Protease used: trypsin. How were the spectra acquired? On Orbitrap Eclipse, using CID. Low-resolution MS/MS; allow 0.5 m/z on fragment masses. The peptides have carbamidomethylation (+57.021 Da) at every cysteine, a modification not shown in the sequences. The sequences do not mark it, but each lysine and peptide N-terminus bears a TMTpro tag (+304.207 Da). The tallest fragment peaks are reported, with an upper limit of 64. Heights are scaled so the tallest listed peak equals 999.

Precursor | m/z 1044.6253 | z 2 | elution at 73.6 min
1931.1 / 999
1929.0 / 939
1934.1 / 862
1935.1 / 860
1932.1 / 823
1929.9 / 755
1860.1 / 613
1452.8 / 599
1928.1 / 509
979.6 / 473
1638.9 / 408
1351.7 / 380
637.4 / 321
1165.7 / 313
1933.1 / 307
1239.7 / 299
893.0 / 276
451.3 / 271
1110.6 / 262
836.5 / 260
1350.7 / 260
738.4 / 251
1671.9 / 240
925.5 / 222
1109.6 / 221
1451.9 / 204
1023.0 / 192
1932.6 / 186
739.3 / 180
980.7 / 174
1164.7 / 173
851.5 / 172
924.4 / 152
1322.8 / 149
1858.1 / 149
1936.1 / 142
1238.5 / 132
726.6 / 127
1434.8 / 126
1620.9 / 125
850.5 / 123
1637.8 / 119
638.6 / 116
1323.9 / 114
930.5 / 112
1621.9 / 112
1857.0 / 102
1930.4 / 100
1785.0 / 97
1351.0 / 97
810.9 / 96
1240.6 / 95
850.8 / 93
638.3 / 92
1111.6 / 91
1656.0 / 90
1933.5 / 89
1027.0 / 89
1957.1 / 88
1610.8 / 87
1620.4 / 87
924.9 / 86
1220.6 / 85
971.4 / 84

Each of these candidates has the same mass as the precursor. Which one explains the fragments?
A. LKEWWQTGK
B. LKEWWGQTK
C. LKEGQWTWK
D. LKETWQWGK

C

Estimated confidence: confident, 99%
Annotated peaks: 451.3 y1, 637.4 y2, 638.3 y2 iso1, 726.6 b7(2+), 738.4 y3, 850.5 b2, 924.4 y4, 979.6 b3, 980.7 b3 iso1, 1109.6 y6, 1164.7 b5, 1220.6 y7-H2O, 1238.5 y7, 1322.8 a6, 1350.7 b6, 1434.8 b7-NH3, 1451.9 b7, 1620.9 b8-NH3, 1621.9 b8-NH3 iso1, 1637.8 b8